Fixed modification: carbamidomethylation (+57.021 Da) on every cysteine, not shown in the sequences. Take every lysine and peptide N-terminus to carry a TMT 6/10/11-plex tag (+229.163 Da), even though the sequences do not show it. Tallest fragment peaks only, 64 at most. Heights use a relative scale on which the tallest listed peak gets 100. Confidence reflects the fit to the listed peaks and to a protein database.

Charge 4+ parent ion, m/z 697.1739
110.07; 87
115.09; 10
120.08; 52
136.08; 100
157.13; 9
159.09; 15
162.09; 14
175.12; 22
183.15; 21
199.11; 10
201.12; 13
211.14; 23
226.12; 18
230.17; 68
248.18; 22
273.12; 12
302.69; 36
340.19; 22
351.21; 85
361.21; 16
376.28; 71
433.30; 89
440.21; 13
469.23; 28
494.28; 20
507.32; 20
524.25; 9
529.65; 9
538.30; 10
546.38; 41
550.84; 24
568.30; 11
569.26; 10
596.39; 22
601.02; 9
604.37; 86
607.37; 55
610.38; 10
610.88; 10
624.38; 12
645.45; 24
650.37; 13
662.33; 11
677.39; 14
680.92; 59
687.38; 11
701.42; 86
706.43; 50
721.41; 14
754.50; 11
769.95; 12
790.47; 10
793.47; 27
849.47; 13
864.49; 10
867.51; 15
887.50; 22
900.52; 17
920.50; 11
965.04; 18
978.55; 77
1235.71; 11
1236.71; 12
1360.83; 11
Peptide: ILVTHGIHFLPQVDEIVVLGK - very high, 99%
Modified residues: only the fixed ones
Theoretical neutral mass: 2784.6672 Da
Precursor mass error: -0.2 ppm
Matched intensity: 35%
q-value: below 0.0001
Identified fragments:
- y1, 376.28
- y2, 433.30
- y3, 546.38
- y4, 645.45
- b8²⁺, 550.84
- b9²⁺, 624.38
- b10, 1360.83
- b10²⁺, 680.92
- b12²⁺, 793.47
- b14²⁺, 900.52
- b15²⁺, 965.04
- internal-PQVD, 440.21
- internal-PQVDE, 569.26
- imm H, 110.07
- imm F, 120.08
- whole tag, 230.17

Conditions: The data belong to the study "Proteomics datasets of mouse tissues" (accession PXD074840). Organism of origin: Mus musculus. Experimental condition: strain: C57BL/6N; sex: male and female mixed in TMT set. The proteins had been digested by trypsin. MS/MS on Orbitrap Exploris 240, fragmentation by HCD.